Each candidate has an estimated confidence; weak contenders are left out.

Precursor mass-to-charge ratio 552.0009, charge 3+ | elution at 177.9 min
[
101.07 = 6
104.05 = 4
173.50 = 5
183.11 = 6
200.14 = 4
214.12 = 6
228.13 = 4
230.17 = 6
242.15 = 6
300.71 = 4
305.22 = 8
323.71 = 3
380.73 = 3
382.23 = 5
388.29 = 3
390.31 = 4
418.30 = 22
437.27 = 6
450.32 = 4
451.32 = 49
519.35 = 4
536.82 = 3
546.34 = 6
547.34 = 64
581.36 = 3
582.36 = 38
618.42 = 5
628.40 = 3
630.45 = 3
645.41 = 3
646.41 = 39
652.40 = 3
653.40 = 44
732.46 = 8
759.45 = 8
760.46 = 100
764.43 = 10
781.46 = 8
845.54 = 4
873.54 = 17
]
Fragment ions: imm. Q = 101.07; imm. M = 104.05; int. NL-CO = 200.14; int. VN = 214.12; int. NL = 228.13; int. LQ = 242.15; tag ion = 305.22; a1 = 390.31; b1 = 418.30; y1 = 451.32; a2 = 519.35; b2 = 547.34; y2 = 582.36; a3 = 618.42; b3-H2O = 628.40; b3 = 646.41; y3 = 653.40; a4 = 732.46; b4 = 760.46; y4-NH3 = 764.43; y4 = 781.46; a5 = 845.54; b5 = 873.54
Peptide call: [+304.2071]-LEVNLQAMK[+304.2071] 0.99
PTMs: a TMTpro tag on the N-terminus and a TMTpro tag on K9
Theoretical neutral mass: 1652.9781 Da
Precursor mass error: +1.7 ppm
Backbone bonds with an ion: 8 of 8
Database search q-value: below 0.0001
Source protein: Myosin-9 (Myh9, Q8VDD5)
Protein's organism: Mus musculus

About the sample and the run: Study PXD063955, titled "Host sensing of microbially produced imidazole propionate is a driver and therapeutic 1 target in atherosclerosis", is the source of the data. Source species: Mus musculus. The peptides come from proteins digested with trypsin. The instrument was Orbitrap Fusion, and the fragmentation method was HCD.